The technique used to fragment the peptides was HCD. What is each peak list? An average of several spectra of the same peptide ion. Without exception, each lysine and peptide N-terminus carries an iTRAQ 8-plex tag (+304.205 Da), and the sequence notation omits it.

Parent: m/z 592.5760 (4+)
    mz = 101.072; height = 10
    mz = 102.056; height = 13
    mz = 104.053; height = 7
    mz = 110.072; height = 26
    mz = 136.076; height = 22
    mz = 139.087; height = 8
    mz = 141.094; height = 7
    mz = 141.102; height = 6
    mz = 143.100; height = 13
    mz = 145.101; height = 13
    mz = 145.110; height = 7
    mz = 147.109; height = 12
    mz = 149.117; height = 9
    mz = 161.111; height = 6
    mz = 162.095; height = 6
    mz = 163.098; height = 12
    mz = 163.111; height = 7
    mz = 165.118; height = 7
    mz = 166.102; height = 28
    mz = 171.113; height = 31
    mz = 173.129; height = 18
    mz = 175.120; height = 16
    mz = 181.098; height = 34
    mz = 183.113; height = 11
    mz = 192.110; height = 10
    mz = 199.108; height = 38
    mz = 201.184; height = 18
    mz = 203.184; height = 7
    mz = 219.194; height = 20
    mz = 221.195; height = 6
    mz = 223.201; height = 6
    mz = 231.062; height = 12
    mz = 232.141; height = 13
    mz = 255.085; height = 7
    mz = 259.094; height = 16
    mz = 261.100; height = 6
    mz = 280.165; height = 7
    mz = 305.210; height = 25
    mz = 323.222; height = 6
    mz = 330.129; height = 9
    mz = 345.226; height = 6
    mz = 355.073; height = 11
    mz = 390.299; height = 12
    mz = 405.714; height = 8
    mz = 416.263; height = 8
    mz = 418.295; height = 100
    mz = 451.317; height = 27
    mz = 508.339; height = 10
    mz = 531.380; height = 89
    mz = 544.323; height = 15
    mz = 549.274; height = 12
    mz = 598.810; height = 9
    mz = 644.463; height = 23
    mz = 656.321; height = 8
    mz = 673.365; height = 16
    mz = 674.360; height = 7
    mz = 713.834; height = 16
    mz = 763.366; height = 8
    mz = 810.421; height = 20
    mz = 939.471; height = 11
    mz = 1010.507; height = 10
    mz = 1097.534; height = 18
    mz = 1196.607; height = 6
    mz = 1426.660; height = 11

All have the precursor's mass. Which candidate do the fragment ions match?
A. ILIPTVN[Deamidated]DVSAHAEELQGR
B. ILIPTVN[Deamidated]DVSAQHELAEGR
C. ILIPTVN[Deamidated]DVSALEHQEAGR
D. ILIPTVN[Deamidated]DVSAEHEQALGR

D fits best. How many b and y ions match? 15 for A, 17 for B, 15 for C and 21 for D.

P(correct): 0.99
Marked peaks: 101.072 immonium Q, 102.056 immonium E, 110.072 immonium H, 171.113 internal LG, 175.120 y1+, 181.098 internal PT-H2O, 199.108 internal PT, 231.062 internal N[Deamidated]D, 232.141 y2+, 305.210 tag ion, 330.129 internal VN[Deamidated]D, 345.226 y3+, 390.299 a1+, 405.714 y7++, 416.263 y4+, 418.295 b1+, 531.380 b2+, 544.323 y5+, 549.274 y10++, 598.810 y11++, 644.463 b3+, 656.321 y12++, 673.365 y6+, 674.360 y6+ M+1, 713.834 y13++, 763.366 y14++, 810.421 y7+, 939.471 y8+, 1010.507 y9+, 1097.534 y10+, 1196.607 y11+, 1426.660 y13+